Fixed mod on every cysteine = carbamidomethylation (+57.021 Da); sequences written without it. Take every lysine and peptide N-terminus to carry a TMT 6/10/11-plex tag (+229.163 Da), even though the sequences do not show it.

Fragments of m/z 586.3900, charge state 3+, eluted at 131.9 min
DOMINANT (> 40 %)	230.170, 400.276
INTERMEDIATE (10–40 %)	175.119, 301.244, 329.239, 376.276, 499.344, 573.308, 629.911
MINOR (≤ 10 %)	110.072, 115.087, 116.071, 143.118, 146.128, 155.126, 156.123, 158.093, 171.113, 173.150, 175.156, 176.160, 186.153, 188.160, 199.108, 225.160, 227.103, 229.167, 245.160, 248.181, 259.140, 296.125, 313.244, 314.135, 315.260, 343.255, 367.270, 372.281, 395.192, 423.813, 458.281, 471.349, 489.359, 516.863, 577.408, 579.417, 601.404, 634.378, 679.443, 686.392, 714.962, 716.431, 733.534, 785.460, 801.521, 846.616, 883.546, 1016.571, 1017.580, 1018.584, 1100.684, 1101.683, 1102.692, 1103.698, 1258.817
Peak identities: int AV-CO (143.118), int AV (171.113), int PE-CO (199.108), int PE (227.103), cleaved tag (230.170), int PES-H2O (296.125), a1 (301.244), int PES (314.135), b1 (329.239), y2++ (367.270), a2 (372.281), y1 (376.276), b2 (400.276), y3++ (423.813), a3 (471.349), b3 (499.344), y5++ (516.863), y7++ (629.911), y8++ (679.443), y9++ (714.962), y2 (733.534), y3 (846.616), int PESVLK (883.546), y7 (1258.817)
Peptide call: VAVPESVLKK (prob. 0.99)
Modifications: only the fixed ones
Error: +2.9 ppm
Intensity explained: 67%
Source protein: 60S ribosomal protein L7 (EMIHUDRAFT_433254, R1BP93)
Order not fixed by the main ion series: P4-E5, S6-V7

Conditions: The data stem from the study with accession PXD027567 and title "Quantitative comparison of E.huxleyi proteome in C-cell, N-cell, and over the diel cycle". Taxonomy: Emiliania huxleyi. Peptides were produced with trypsin as the protease. Mass spectrometer: Q Exactive HF. Fragmentation method: HCD.